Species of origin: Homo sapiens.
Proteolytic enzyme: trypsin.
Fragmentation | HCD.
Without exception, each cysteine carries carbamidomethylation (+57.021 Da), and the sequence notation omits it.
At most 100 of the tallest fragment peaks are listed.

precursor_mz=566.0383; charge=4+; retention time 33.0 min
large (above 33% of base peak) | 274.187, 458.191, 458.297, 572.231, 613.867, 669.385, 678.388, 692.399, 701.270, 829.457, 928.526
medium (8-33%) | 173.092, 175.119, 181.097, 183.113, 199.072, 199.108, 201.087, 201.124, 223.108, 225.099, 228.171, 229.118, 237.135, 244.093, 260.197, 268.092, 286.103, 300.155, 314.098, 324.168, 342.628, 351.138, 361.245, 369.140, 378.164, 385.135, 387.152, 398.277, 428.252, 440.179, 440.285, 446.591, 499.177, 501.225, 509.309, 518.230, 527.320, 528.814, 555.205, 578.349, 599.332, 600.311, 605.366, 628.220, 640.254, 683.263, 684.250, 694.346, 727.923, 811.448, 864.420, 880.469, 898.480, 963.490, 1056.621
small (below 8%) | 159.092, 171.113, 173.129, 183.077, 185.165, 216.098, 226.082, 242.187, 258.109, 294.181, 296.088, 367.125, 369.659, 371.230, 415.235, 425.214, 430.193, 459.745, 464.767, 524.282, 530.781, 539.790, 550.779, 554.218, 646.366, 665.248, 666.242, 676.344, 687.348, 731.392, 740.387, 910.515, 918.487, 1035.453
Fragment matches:
- y2 +LK, 260.197
- y3 +T, 361.245
- y4 +P, 458.297
- y5 +F, 605.366
- y6 +S, 692.399
- y7 +H, 829.457
- y7++, 415.235
- y8 +V, 928.526
- y8++, 464.767
- y9 +K, 1056.621
- y9++, 528.814
- y10++ +V, 578.349
- y11++ +A, 613.867
- y12++ +E, 678.388
- y13++ +V, 727.923
- y2-H2O, 242.187
- y4-H2O, 440.285
- y5-H2O++, 294.181
- y7-H2O, 811.448
- y8-H2O, 910.515
- y12-H2O++, 669.385
- VEA internal, 300.155
- VHS internal, 324.168
- AVKV internal, 398.277
- EAVK internal, 428.252
Suggested sequence: (+42.01)-M(+15.99)DSTANEVEAVKVHSFPTLK 0.90
PTMs: acetylation on the N-terminus and oxidation on M1
Monoisotopic mass: 2260.1045 Da
Error: +8.6 ppm
Matched intensity: 37%
Backbone bonds with an ion: 12 of 19
Species: Homo sapiens
Measured neutral mass: 2260.124 Da